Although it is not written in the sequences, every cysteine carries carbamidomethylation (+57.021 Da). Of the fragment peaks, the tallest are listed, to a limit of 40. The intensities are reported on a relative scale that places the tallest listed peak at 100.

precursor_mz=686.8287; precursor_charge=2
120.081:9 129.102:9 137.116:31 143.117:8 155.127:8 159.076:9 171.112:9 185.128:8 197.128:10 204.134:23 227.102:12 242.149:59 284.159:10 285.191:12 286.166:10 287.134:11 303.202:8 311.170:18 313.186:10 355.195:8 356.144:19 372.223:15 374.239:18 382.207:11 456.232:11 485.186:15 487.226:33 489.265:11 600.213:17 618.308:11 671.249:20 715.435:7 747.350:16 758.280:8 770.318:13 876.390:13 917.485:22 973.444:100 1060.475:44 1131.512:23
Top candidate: AGLASPEEEDAVGK [confident, 99%]
Modified residues: none
Chemical formula: C57H93N15O24
Calculated mass: 1371.6518 Da
Precursor error: -6.5 ppm
Intensity explained: 73%
Protein: Protein timeless homolog (TIMELESS, Q9UNS1)
Residues: 1145-1158
Measured neutral mass: 1371.643 Da
Explained peaks: {"y2": 204.13, "y3": 303.20, "y4": 374.24, "y5": 489.27, "y6": 618.31, "y7": 747.35, "y8": 876.39, "y9": 973.44, "y9^2+": 487.23, "y10": 1060.48, "y11": 1131.51, "b3": 242.15, "b4": 313.19, "y1-H2O": 129.10, "y3-H2O": 285.19, "b5-H2O": 382.21, "internal-GL-CO": 143.12, "internal-AS": 159.08, "internal-GL": 171.11, "internal-LA": 185.13, "internal-PE": 227.10, "internal-PEE": 356.14, "internal-PEEE": 485.19, "internal-PEEED": 600.21, "internal-PEEEDA": 671.25}

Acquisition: The sample under study is from Homo sapiens. Conditions of this sample: strain: HEK293; material: cells; extract: total proteome; method: SILAC labelling; fraction: 05. The proteins had been digested by trypsin. These are HCD spectra.